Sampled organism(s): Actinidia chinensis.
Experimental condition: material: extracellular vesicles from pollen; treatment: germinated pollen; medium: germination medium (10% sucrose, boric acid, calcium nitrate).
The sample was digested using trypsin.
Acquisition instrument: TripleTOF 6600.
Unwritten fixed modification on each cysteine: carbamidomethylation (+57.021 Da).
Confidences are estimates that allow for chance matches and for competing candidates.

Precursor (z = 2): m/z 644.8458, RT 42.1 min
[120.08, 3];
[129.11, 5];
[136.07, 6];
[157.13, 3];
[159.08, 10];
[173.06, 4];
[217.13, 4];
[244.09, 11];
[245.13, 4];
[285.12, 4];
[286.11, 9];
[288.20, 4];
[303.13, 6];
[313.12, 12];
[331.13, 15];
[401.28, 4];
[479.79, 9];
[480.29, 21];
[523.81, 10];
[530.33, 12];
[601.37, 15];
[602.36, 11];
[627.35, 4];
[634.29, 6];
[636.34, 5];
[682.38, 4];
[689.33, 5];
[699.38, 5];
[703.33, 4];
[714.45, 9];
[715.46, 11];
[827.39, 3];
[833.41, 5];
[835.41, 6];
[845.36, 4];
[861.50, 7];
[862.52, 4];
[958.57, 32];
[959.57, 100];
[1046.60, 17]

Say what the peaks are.
- y_2 +LR, 288.20
- y_3 +L, 401.28
- y_4 +E, 530.33
- y_5 +A, 601.37
- y_6 +L, 714.45
- y_8 +PF, 958.57
- y_8^2, 479.79
- b_2 +GD, 173.06
- b_3 +A, 244.09
- b_4 +S, 331.13
- b_4-H2O, 313.12
- p-NH3^2, 636.34
- F immonium, 120.08

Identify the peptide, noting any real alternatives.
{"GDASPFLAELLR": 0.99}

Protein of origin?
Ribonuclease (CEY00_Acc17948, A0A2R6QG61), residues 122 to 133 (shared; other genes: 1).

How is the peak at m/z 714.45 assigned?
Ion: y_6. m/z: 714.45. Corresponds to the last 6 residues (LAELLR), charge 1+.

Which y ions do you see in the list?
y2, y3, y4, y5, y6 and y8.

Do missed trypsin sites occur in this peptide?
None were missed.